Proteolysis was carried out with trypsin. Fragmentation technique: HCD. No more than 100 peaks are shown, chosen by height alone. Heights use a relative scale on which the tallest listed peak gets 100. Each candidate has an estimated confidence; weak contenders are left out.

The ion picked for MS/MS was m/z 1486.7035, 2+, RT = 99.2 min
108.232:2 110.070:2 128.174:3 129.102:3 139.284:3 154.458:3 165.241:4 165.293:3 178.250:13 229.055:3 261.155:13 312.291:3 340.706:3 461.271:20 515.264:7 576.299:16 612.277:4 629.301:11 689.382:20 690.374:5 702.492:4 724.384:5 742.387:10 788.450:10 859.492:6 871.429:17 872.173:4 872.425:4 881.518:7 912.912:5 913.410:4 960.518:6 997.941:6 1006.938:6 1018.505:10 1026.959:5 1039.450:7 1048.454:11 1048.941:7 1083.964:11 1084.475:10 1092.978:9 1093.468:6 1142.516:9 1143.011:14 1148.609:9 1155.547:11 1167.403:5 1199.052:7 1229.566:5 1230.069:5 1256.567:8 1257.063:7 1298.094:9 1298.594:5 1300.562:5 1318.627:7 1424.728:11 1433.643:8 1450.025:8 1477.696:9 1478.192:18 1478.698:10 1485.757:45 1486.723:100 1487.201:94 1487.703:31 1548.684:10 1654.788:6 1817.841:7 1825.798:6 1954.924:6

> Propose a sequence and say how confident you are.
- TLYHNLEFHYDDFESTTAVLDSINK: 99%

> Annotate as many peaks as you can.
110.070 → immonium H
129.102 → y1-H2O
261.155 → y2
461.271 → y4
515.264 → b4
576.299 → y5
612.277 → b5-NH3
629.301 → b5
689.382 → y6
724.384 → b6-H2O
742.387 → b6
788.450 → y7
859.492 → y8
871.429 → b7
872.425 → b7 M+1
912.912 → b14++
913.410 → b14++ M+1
960.518 → y9
997.941 → b16-H2O++
1006.938 → b16++
1018.505 → b8
1048.454 → b17-H2O++
1048.941 → b17-NH3++
1083.964 → b18-H2O++
1084.475 → b18-H2O++ M+1
1092.978 → b18++
1142.516 → b19++
1143.011 → b19++ M+1
1148.609 → y11
1155.547 → b9
1199.052 → b20++
1229.566 → y21++
1230.069 → y21++ M+1
1256.567 → b21++
1257.063 → b21++ M+1
1298.094 → y22++
1298.594 → y22++ M+1
1318.627 → b10
1424.728 → y13
1433.643 → b11
1477.696 → precursor-H2O++
1478.192 → precursor-NH3++
1478.698 → precursor-NH3++ M+1
1548.684 → b12
1654.788 → y15
1817.841 → y16
1954.924 → y17

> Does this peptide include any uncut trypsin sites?
None were missed.